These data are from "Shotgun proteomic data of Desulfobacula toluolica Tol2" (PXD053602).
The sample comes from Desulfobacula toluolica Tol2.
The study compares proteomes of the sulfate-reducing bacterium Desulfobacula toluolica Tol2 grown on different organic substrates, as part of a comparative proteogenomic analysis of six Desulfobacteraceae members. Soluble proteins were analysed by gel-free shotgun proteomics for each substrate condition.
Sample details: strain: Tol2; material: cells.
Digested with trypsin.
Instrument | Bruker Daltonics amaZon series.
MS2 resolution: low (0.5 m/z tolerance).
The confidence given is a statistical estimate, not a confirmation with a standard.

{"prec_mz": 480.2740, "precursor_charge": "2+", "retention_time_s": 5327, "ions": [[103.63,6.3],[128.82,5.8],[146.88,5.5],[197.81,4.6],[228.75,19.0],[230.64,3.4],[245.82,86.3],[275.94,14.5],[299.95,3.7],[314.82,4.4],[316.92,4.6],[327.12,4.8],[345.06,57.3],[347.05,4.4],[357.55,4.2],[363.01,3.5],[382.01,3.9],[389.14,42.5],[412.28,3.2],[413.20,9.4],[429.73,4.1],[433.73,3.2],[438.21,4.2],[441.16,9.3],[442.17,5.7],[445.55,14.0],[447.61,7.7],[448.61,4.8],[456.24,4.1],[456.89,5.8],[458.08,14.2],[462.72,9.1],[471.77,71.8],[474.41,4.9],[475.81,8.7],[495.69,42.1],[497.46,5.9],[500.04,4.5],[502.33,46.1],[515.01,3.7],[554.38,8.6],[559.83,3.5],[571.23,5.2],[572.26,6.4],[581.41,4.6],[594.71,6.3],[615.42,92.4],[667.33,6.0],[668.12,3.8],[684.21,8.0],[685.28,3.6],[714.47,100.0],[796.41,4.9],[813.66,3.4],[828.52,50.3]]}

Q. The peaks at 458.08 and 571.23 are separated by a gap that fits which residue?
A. A residue mass of 113.08, that of leucine or isoleucine (L/I), matches the observed gap of 113.15.

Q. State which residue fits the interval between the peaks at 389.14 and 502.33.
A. Between the peaks lies a gap of 113.19, matching leucine or isoleucine (L/I), for which the residue mass is 113.08.

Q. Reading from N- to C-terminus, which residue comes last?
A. Lysine (K).

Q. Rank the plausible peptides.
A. {"MNVLLLEK": "99%"}

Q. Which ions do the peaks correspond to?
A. 146.88 -> y1; 228.75 -> b2-NH3; 245.82 -> b2; 275.94 -> y2; 327.12 -> b3-H2O; 345.06 -> b3; 389.14 -> y3; 441.16 -> b4-NH3; 458.08 -> b4; 502.33 -> y4; 554.38 -> b5-NH3; 571.23 -> b5; 615.42 -> y5; 667.33 -> b6-NH3; 684.21 -> b6; 685.28 -> b6 M+1; 714.47 -> y6; 796.41 -> b7-NH3; 828.52 -> y7

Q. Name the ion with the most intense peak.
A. The signal at m/z 714.47 is annotated y6: the last 6 residues (VLLLEK), charge 1+.